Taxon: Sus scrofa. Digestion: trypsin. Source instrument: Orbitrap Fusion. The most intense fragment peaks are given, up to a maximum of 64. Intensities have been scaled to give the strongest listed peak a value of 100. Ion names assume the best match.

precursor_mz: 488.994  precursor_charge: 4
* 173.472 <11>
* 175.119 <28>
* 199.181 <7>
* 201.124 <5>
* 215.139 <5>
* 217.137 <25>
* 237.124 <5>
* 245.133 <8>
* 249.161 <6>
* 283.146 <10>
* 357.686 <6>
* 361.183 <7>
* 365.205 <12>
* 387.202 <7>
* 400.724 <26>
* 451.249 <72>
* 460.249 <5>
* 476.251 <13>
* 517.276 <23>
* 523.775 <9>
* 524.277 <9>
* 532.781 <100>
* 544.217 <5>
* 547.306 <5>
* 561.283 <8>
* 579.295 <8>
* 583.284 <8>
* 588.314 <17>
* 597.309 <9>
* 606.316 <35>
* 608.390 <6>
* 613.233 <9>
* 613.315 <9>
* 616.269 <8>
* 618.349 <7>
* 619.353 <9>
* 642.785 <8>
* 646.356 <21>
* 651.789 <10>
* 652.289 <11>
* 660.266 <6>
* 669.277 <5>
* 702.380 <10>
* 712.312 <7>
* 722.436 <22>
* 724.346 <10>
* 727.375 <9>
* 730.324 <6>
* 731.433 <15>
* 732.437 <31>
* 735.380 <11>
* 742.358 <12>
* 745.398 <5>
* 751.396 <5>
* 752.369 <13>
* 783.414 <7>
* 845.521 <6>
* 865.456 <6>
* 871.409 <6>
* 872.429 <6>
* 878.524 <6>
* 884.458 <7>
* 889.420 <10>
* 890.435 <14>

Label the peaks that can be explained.
  175.119 y1 +R
  387.202 y3 +PD
  365.205 y6²⁺ +VSR
  400.724 y7²⁺ +A
  451.249 y8²⁺ +T
  532.781 y9²⁺ +Y
  606.316 y10²⁺ +F
  579.295 b6
  742.358 b7 +Y
  889.420 b8 +F
  613.315 y5-NH3
  783.414 y7-NH3
  884.458 y8-NH3
  523.775 y9-H2O²⁺
  597.309 y10-H2O²⁺
  561.283 b6-H2O
  724.346 b7-H2O
  871.409 b8-H2O
  201.124 internal-SL
  524.277 y9-H2O²⁺ M+1

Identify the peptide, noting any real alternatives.
GPHSLSYFYTAVSRPDR
Conf.: high

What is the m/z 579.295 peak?
m/z 579.295 is due to b6, that is, the first 6 residues (GPHSLS), charge 1+.

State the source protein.
Ig-like domain-containing protein (A0A8D1X287), residues 127 to 143 (shared; other genes: 98).

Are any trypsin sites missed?
Missed cleavages: none.